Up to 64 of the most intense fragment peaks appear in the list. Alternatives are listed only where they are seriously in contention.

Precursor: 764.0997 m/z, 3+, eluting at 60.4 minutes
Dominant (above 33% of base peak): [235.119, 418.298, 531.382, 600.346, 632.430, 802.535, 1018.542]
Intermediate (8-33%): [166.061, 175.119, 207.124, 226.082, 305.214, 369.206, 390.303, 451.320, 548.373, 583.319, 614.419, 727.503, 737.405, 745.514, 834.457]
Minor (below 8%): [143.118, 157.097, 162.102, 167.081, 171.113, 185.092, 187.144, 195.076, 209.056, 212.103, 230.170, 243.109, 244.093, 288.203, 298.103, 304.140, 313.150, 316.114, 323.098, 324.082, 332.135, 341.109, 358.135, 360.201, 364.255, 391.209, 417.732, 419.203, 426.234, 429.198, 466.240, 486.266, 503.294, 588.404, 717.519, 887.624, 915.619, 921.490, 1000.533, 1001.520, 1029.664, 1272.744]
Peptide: [TMTpro]-ILTLGLNQDPSPHPNTLR - firm, 99%
Theoretical neutral mass: 2289.2766 Da | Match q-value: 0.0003 | Species: Rattus norvegicus | Neutral mass: 2289.277 Da | Residues whose order the peaks leave open: Q8-D9, N15-T16
Annotated peaks: [(143.118, "int. LG-28"), (157.097, "int. PS-28"), (167.081, "int. PS-18"), (171.113, "int. LG"), (175.119, "y1"), (185.092, "int. PS"), (207.124, "int. PH-28"), (212.103, "int. PN"), (235.119, "int. PH"), (243.109, "int. NQ"), (244.093, "int. QD"), (288.203, "y2"), (305.214, "cleaved tag"), (313.150, "int. PNT"), (358.135, "int. NQD"), (360.201, "y6-18^2"), (369.206, "y6^2"), (390.303, "a1"), (417.732, "y7^2"), (418.298, "b1"), (419.203, "int. PSPH"), (426.234, "int. PNTL"), (486.266, "y4-17"), (503.294, "y4"), (531.382, "b2"), (583.319, "y5-17"), (600.346, "y5"), (614.419, "b3-18"), (632.430, "b3"), (717.519, "a4"), (727.503, "b4-18"), (737.405, "y6"), (745.514, "b4"), (802.535, "b5"), (834.457, "y7"), (887.624, "a6"), (915.619, "b6"), (921.490, "y8"), (1000.533, "y9-18"), (1001.520, "y9-17"), (1018.542, "y9"), (1029.664, "b7"), (1272.744, "b9")]

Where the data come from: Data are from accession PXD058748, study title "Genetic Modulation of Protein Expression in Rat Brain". The sample was taken from Rattus norvegicus. Sample conditions: material: whole brain. Proteins were digested with trypsin. Tandem mass spectra were obtained on Orbitrap Fusion by means of HCD fragmentation.